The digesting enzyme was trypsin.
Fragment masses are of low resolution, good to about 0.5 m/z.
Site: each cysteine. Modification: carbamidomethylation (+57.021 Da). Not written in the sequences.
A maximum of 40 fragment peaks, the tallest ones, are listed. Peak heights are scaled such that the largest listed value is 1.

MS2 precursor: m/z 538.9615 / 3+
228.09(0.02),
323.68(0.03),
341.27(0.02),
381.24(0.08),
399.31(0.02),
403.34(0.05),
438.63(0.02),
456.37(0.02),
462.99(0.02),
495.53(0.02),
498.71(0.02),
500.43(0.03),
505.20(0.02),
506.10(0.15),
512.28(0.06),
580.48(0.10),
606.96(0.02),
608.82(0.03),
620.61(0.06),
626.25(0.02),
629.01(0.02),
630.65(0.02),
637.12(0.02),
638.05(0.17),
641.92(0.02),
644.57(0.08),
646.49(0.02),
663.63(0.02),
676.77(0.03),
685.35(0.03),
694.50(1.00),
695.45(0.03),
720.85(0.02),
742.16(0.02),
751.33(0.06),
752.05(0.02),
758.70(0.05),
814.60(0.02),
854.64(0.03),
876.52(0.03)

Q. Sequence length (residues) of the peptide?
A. It contains 14 residues.

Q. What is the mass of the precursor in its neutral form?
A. 1613.863 Da, found by subtracting 1.00728 from the m/z and multiplying the difference by 3.

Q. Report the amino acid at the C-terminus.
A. Arginine, written R.

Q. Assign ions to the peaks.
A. y12(2+) = 694.50, y11(2+) = 638.05, y13(3+) = 506.10, y10(2+) = 580.48, y3 = 403.34, y13(2+) = 758.70, b8 = 854.64, y7 = 876.52, y8(2+) = 495.53, b12(2+) = 663.63

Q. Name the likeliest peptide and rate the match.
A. VKIDVAIDDKDLDR, probability 99%

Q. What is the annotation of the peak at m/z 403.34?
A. That's y3 at m/z 403.34, in other words the last 3 residues (LDR), charge 1+.

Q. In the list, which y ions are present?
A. y3, y7, y8, y10, y11, y12 and y13.